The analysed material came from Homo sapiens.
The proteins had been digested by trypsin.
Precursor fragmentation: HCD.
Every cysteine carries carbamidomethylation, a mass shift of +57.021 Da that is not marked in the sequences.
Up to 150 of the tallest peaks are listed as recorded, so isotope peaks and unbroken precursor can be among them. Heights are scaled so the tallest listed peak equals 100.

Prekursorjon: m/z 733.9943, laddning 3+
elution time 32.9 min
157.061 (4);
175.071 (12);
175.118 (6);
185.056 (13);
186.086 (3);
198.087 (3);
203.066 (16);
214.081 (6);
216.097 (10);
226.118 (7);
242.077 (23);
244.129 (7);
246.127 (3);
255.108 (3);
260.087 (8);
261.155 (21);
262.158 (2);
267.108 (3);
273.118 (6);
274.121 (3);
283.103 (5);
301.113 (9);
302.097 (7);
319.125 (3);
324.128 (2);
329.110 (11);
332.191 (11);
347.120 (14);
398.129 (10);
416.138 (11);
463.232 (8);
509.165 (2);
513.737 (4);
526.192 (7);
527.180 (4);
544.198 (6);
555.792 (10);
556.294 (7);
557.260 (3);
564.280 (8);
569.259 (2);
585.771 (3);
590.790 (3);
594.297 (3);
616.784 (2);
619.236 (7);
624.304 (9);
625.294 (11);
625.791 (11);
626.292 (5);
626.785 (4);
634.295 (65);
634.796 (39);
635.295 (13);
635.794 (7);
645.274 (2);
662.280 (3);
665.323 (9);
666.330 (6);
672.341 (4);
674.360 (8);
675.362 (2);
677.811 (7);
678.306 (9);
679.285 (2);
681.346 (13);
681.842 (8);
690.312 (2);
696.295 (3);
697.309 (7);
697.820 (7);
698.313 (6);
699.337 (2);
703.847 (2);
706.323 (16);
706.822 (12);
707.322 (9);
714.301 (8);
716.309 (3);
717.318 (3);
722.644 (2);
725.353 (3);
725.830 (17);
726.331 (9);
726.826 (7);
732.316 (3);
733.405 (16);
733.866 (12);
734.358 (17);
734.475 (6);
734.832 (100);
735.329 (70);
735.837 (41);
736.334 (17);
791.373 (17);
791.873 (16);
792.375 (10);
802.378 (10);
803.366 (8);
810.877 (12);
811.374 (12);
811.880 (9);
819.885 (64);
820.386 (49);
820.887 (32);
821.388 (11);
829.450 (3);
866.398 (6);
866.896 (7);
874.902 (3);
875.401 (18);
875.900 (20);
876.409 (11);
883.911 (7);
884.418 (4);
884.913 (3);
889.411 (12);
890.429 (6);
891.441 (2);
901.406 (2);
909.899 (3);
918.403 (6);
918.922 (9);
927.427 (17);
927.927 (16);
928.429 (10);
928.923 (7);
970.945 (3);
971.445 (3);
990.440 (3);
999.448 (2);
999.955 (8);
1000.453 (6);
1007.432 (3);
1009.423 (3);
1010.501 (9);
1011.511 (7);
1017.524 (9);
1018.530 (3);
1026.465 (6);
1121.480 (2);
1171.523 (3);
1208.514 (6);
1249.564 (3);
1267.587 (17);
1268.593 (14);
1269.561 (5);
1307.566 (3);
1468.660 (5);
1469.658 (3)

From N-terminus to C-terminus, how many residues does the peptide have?
23 residues.

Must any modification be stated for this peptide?
Yes, it has deamidation on N1.

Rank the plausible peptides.
1. N(+0.98)SGSSQGLGGSPGSHSHTTMANK: high, 99%

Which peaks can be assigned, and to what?
261.155,y2
332.191,y3
463.232,y4
564.280,y5
665.323,y6
802.378,y7
889.411,y8
1026.465,y9
513.737,y9^2
557.260,y10^2
585.771,y11^2
1267.587,y12
634.295,y12^2
677.811,y13^2
706.323,y14^2
1468.660,y15
791.373,y16^2
819.885,y17^2
883.911,y18^2
927.427,y19^2
970.945,y20^2
999.448,y21^2
203.066,b2
260.087,b3
347.120,b4
619.236,b7
732.316,b8
244.129,y2-NH3
1249.564,y12-H2O
625.294,y12-H2O^2
697.309,y14-H2O^2
725.830,y15-H2O^2
810.877,y17-H2O^2
874.902,y18-H2O^2
875.401,y18-NH3^2
918.922,y19-NH3^2
990.440,y21-H2O^2
185.056,b2-H2O
242.077,b3-H2O
329.110,b4-H2O
416.138,b5-H2O
544.198,b6-H2O
714.301,b8-H2O
175.071,a2
319.125,a4
186.086,int QG
198.087,int SQ-H2O
216.097,int SQ
255.108,int SQG-H2O
273.118,int SQG
262.158,y2 M+1
625.791,y12-H2O^2 M+1
626.292,y12-H2O^2 M+2
634.796,y12^2 M+1
635.295,y12^2 M+2
635.794,y12^2 M+3
666.330,y6 M+1
706.822,y14^2 M+1
707.322,y14^2 M+2
726.331,y15-H2O^2 M+1
726.826,y15-H2O^2 M+2
791.873,y16^2 M+1
792.375,y16^2 M+2
811.374,y17-H2O^2 M+1
811.880,y17-H2O^2 M+2
820.386,y17^2 M+1
820.887,y17^2 M+2
821.388,y17^2 M+3
875.900,y18-NH3^2 M+1
876.409,y18-NH3^2 M+2
884.418,y18^2 M+1
884.913,y18^2 M+2
927.927,y19^2 M+1
928.429,y19^2 M+2
971.445,y20^2 M+1
1268.593,y12 M+1
1469.658,y15 M+1

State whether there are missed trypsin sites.
The peptide contains none.

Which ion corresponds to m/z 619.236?
The identity of the m/z 619.236 peak is b7: the first 7 residues (NSGSSQG), charge 1+.